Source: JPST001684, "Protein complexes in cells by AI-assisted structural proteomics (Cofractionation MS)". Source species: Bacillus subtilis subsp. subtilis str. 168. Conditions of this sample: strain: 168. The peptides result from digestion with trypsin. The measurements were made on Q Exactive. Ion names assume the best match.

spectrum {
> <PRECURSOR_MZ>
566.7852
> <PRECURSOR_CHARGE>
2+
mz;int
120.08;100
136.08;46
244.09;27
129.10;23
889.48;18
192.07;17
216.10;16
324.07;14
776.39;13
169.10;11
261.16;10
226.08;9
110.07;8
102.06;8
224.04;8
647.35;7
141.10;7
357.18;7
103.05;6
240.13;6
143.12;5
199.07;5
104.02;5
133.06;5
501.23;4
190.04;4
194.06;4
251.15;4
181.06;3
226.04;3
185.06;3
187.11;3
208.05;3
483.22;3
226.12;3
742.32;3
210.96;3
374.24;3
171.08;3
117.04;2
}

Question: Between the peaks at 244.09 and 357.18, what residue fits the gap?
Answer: Gap of 113.09 observed, consistent with residue mass 113.08 for leucine or isoleucine (L/I).

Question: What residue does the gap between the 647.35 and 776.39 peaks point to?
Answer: The interval measures 129.04 and matches glutamate (E), residue mass 129.04.

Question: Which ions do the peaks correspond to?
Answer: 261.16: y2, 374.24: y3, 647.35: y5, 776.39: y6, 889.48: y7, 244.09: b2, 357.18: b3, 129.10: y1-H2O, 226.08: b2-H2O, 216.10: a2, 102.06: imm. E

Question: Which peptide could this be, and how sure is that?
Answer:
#1 NELESWLNK | 99%

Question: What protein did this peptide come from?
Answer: 3-dehydroquinate synthase (aroB, P31102), residues 347 to 355.

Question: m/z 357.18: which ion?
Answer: m/z 357.18 is due to b3, that is, the first 3 residues (NEL), charge 1+.

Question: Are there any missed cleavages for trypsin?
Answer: Missed cleavages: none.

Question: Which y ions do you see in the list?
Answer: y2, y3, y5, y6 and y7.